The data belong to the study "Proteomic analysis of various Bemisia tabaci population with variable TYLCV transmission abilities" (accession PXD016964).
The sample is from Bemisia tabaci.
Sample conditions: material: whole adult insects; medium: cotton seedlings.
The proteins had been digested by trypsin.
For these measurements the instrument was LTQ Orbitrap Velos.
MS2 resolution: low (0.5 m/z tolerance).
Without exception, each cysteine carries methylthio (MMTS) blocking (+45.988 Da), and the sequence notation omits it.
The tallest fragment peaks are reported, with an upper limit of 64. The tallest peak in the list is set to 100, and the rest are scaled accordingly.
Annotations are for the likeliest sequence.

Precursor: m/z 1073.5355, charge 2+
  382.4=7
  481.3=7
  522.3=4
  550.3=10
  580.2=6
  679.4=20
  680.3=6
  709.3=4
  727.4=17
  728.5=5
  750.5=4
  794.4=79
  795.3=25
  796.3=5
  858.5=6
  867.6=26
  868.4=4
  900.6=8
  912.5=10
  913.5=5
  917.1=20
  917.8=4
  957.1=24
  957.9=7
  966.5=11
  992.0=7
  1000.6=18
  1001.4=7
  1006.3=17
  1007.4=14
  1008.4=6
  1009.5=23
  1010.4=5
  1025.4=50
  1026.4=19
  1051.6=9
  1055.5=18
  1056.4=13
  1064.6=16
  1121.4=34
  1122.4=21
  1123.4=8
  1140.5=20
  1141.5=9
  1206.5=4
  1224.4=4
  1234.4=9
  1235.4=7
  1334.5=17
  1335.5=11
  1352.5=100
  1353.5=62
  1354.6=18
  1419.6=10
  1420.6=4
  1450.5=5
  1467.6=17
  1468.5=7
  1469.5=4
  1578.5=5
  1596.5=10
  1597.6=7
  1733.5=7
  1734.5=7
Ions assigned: 727.4 is y7, 912.5 is y9, 1025.4 is y10, 1140.5 is y11, 1352.5 is y13, 1467.6 is y14, 1596.5 is y15, 1733.5 is y16, 867.6 is y16++, 917.1 is y17++, 966.5 is y18++, 550.3 is b5, 679.4 is b6, 794.4 is b7, 1006.3 is b9, 1121.4 is b10, 1234.4 is b11, 1419.6 is b13, 957.1 is b18++, 1000.6 is b19++, 709.3 is y7-H2O, 1334.5 is y13-H2O, 1450.5 is y14-NH3, 1578.5 is y15-H2O, 522.3 is a5, 1206.5 is a11, 1064.6 is precursor-H2O++, 680.3 is b6 isotope, 728.5 is y7 isotope, 795.3 is b7 isotope, 913.5 is y9 isotope, 1026.4 is y10 isotope, 1122.4 is b10 isotope, 1141.5 is y11 isotope, 1235.4 is b11 isotope, 1335.5 is y13-H2O isotope, 1353.5 is y13 isotope, 1420.6 is b13 isotope, 1468.5 is y14 isotope, 1597.6 is y15 isotope, 1734.5 is y16 isotope
Best candidate: TLVVHEDPDDLGKGGHELSK, 0.90
Modifications: none
Molecular formula: C92H148N26O33
Monoisotopic mass: 2145.0702 Da
Precursor mass error: -6.4 ppm
Share of listed intensity explained: 80%
Residues the ladder does not order: T1-L2, P8-D9, G12-K13, G14-L18